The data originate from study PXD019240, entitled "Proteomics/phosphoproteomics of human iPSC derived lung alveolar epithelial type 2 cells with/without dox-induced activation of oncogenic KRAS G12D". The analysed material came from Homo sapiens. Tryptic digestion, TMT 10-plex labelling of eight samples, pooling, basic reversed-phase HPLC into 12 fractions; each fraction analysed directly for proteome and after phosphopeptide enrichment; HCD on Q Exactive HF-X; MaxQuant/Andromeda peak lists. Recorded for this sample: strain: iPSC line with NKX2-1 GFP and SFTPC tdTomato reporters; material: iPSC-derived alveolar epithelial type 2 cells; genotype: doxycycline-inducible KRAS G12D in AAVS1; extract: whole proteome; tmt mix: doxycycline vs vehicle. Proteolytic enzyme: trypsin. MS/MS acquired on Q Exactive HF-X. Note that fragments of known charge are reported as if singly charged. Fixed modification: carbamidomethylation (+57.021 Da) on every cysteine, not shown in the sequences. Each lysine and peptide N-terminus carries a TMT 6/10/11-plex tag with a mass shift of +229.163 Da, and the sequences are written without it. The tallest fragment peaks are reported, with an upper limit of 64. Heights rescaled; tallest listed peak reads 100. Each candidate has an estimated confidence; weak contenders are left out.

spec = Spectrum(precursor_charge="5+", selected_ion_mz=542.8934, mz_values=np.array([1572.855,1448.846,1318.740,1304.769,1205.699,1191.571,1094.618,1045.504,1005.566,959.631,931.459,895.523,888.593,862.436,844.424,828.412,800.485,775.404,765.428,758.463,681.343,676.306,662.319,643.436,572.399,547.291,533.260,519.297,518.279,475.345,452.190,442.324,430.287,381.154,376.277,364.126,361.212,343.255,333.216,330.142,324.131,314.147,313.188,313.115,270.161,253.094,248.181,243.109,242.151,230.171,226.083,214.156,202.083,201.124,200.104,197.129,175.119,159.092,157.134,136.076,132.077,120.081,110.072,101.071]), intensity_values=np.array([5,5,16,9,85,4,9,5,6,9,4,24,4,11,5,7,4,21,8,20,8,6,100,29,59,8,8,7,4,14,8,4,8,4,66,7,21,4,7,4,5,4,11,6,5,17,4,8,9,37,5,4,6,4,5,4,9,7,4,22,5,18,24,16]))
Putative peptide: MWDLSSNQAIQIAQHDAPVK
Certainty: confident, 99%
Modified residues: only the fixed ones
Calculated monoisotopic mass: 2709.4314 Da
Explained intensity: 70%
Protein match: mRNA export factor RAE1 (RAE1, P78406)
Residues: 112-131
Taxon: Homo sapiens
Neutral mass: 2709.431 Da
Stretches of unproven order: S6-Q8, I10-I12, A13-Q14
Identified fragments: 662.319 (b3), 376.277 (y1), 572.399 (y3), 230.171 (whole tag), 643.436 (y4), 895.523 (y6), 110.072 (Imm-H), 361.212 (b1), 775.404 (b4), 758.463 (y5), 253.094 (internal HD), 101.071 (Imm-Q), 1318.740 (y10-NH3), 475.345 (y2), 313.188 (internal QAI), 862.436 (b5), 1094.618 (y8), 242.151 (internal IQ), 547.291 (b2), 243.109 (internal NQ), 452.190 (internal AQHD), 519.297 (a2), 159.092 (Imm-W), 333.216 (a1), 1005.566 (y7-H2O), 202.083 (internal SN), 1448.846 (y11), 844.424 (b5-H2O), 1045.504 (b7-H2O), 324.131 (internal HDA), 200.104 (internal QA), 201.124 (internal LS), 197.129 (internal PV), 381.154 (internal QHD), 1191.571 (b8), 931.459 (b6-H2O), 214.156 (internal IQ-CO), 330.142 (internal SNQ), 314.147 (internal NQA)